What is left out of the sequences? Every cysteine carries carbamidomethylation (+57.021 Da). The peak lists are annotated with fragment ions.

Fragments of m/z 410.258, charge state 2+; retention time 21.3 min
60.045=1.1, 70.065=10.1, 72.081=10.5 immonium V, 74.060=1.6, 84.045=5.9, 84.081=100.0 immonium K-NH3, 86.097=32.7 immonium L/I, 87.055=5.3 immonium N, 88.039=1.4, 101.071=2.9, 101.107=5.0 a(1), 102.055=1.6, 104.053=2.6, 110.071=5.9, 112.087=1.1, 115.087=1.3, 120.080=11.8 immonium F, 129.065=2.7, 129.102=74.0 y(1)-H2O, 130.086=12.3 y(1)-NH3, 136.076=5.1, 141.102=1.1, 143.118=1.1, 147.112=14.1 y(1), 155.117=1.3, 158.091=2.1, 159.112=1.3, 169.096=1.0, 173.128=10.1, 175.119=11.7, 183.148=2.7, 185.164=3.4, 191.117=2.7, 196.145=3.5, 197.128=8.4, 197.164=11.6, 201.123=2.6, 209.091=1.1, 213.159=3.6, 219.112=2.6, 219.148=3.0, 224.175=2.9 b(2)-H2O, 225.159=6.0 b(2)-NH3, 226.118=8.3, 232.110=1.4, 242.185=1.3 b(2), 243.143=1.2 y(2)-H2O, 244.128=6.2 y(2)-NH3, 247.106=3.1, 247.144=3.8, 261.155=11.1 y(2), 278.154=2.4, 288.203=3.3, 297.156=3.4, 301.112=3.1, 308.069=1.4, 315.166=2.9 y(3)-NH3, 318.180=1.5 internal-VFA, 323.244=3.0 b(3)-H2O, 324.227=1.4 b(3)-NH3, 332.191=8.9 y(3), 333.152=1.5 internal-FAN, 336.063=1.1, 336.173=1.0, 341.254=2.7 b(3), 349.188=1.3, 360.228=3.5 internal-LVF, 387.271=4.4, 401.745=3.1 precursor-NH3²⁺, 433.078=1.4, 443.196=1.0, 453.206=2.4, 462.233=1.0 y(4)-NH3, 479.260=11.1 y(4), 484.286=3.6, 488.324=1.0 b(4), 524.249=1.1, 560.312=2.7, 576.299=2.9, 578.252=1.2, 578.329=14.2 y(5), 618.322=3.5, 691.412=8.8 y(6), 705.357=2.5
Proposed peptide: KLVFANK, confident, 99%
Formula: C39H66N10O9
Calculated monoisotopic mass: 818.5014 Da
Cleavages seen: 6 of 6
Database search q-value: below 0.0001

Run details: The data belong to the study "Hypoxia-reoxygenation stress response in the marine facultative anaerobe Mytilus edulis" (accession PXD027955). Organism of origin: Mytilus edulis. Experimental condition: material: digestive gland mitochondria; extract: phosphoprotein enrichment; treatment: hypoxia-reoxygenation (10 min anoxia, 15 min reoxygenation). Digestion of the proteins employed trypsin. The mass spectrometer used for acquisition was Q Exactive.